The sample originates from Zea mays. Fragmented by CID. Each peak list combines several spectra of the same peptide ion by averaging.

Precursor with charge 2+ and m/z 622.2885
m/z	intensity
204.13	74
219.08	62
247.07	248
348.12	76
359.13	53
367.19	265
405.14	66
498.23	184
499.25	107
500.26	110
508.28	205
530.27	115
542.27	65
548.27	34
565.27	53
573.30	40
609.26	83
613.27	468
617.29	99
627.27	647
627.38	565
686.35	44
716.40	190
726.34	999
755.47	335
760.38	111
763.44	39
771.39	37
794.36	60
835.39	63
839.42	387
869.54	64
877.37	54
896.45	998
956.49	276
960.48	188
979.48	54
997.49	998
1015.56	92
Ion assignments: 204.13 [y2+ +GK] | 367.19 [y3+ +Y] | 498.23 [y4+ +M] | 627.27 [y5+ +E] | 726.34 [y6+ +V] | 839.42 [y7+ +L] | 896.45 [y8+ +G] | 997.49 [y9+ +T] | 499.25 [y9++] | 247.07 [b2+ +N[Deamidated]M] | 348.12 [b3+ +T] | 405.14 [b4+ +G] | 617.29 [b6+ +LV] | 877.37 [b8+ +EM] | 609.26 [y5-H2O+] | 979.48 [y9-H2O+] | 219.08 [a2+] | 613.27 [precursor-H2O++]
Top candidate: N[Deamidated]MTGLVEMYGK
Est. probability: 0.99
Mods: deamidation on N1
Formula: C53H86N12O18S2
Calculated monoisotopic mass: 1242.5624 Da
Bonds covered: 8 of 10
Organism: Zea mays
Order not shown by the fragments: N1-M2, G10-K11